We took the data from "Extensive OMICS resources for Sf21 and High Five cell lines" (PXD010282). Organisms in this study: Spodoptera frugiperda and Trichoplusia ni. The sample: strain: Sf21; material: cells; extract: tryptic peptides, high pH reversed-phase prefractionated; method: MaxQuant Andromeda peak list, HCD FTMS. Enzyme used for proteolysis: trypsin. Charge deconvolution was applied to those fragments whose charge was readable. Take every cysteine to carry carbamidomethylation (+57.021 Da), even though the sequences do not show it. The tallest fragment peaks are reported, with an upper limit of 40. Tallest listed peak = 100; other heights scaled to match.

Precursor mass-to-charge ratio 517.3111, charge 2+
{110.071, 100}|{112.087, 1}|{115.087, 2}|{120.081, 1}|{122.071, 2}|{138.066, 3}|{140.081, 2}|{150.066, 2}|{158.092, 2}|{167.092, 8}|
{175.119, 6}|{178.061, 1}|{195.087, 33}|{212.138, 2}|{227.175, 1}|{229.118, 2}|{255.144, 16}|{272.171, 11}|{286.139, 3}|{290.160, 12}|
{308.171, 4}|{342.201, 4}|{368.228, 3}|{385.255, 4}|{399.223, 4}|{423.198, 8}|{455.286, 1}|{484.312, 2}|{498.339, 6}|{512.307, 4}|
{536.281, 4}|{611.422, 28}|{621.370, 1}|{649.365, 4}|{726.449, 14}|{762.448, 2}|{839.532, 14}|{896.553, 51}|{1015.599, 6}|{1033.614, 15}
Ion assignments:
imm H 110.071
imm R-NH3 112.087
y1-NH3 158.092
a2 167.092
y1 175.119
b2 195.087
int. LL 227.175
int. LD 229.118
y2-NH3 255.144
y2 272.171
int. GLD 286.139
b3-H2O 290.160
b3 308.171
int. LDL 342.201
y3-NH3 368.228
y3 385.255
int. GLDL 399.223
b4 423.198
int. LDLL 455.286
y4 498.339
b5 536.281
y5 611.422
a6 621.370
b6 649.365
y6 726.449
b7 762.448
y7 839.532
y8 896.553
parent 1033.614
First choice: HGLDLLLPR
Certainty: 0.99
Theoretical neutral mass: 1032.6080 Da
Cleavages seen: 8 of 8
Order not fixed by the main ion series: none